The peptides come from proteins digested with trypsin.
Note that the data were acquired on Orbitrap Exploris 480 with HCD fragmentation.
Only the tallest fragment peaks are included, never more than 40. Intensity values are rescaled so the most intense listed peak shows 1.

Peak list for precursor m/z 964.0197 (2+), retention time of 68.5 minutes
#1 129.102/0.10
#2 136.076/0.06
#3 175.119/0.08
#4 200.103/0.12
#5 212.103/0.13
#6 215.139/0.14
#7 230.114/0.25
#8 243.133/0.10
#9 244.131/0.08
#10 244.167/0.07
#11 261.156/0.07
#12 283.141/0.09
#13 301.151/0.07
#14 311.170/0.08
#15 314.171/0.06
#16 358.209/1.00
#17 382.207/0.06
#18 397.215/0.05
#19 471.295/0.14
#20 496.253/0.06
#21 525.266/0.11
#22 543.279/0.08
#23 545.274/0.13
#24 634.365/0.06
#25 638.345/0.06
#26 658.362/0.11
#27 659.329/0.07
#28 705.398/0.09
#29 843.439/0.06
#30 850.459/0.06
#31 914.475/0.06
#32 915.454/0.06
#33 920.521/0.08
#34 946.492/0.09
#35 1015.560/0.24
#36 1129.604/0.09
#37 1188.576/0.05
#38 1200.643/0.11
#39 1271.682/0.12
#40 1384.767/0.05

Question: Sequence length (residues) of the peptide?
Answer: It contains 19 residues.

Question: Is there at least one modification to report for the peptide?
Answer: Nope.

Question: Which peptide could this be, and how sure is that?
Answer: EIAQTLAANPNVAYIPGGK, probability 0.99

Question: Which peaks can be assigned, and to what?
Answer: {"261.156": "y3", "358.209": "y4", "471.295": "y5", "634.365": "y6", "705.398": "y7", "1015.560": "y10", "1129.604": "y11", "1200.643": "y12", "1271.682": "y13", "1384.767": "y14", "243.133": "b2", "314.171": "b3", "543.279": "b5", "129.102": "y1-H2O", "244.131": "y3-NH3", "525.266": "b5-H2O", "638.345": "b6-H2O", "215.139": "a2", "200.103": "internal AQ", "212.103": "internal NP", "230.114": "internal QT", "283.141": "internal ANP", "301.151": "internal AQT", "311.170": "internal PNV", "382.207": "internal PNVA", "545.274": "internal PNVAY", "658.362": "internal PNVAYI", "136.076": "imm Y"}

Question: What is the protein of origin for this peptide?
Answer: Prohibitin (PHB1, A0ABP0AQ58, Sporothrix eucalyptigena), residues 245 to 263.

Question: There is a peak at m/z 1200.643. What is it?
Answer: m/z 1200.643 is assigned as y12, that is, the last 12 residues (ANPNVAYIPGGK), charge 1+.

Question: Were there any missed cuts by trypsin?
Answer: There are none.

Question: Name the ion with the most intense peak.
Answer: m/z 358.209 is y4: the last 4 residues (PGGK), charge 1+.